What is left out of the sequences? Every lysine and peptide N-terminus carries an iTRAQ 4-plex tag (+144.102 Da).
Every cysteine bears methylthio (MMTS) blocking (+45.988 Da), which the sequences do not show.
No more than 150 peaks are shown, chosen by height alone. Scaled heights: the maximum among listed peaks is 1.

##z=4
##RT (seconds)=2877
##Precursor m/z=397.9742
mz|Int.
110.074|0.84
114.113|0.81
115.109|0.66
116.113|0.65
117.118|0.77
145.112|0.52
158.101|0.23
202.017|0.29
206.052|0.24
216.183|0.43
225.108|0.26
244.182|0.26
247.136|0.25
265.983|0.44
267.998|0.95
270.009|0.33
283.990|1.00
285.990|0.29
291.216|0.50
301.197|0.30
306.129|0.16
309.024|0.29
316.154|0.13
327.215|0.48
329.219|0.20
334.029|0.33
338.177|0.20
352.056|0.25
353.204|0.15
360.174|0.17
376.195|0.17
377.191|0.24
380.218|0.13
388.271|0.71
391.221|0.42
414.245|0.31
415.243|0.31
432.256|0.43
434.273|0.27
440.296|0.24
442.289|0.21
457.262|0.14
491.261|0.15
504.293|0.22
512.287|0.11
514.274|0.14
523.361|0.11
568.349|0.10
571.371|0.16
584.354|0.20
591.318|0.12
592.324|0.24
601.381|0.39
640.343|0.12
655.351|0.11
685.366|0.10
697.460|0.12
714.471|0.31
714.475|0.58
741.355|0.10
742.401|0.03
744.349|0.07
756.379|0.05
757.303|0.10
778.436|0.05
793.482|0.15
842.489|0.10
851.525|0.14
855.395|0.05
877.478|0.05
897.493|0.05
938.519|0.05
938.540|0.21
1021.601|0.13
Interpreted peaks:
291.216 → y1 +K
388.271 → y2 +P
601.381 → y4 +GR
301.197 → y4 2+
714.475 → y5 +L
851.525 → y6 +H
244.182 → b1 +V
391.221 → b2 +M[+15.9949]
504.293 → b3 +L
584.354 → y4-NH3
697.460 → y5-NH3
1021.601 → y8-CH4SO
327.215 → b2-CH4SO
440.296 → b3-CH4SO
592.324 → b9-H2O 2+
216.183 → a1
110.074 → Imm-H
114.113 → reporter
115.109 → reporter
116.113 → reporter
117.118 → reporter
Interpretation: VM[+15.9949]LM[+15.9949]SHLGRPK
Match confidence: 0.99
Modifications: oxidation on M2 and oxidation on M4; Molecular formula: C63[13C]6H121N19[15N]2O17S2; Share of listed intensity explained: 44%; Bond coverage: 8 of 10; Protein match: Phosphoglycerate kinase (pgk, B5ERJ0); Protein positions: 55-65; Neutral mass: 1587.868 Da

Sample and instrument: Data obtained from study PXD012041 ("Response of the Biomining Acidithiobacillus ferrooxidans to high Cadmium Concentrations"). In terms of species, the sample is from Acidithiobacillus ferrooxidans ATCC 53993. Recorded for this sample: strain: ATCC 53993; material: cells; itraq mix: control (114), adapted to 100 mM CdSO4 (115), 60 min shock in 75 mM CdSO4 (116). Peptides were produced with trypsin as the protease. Tandem mass spectra were obtained on TripleTOF 5600.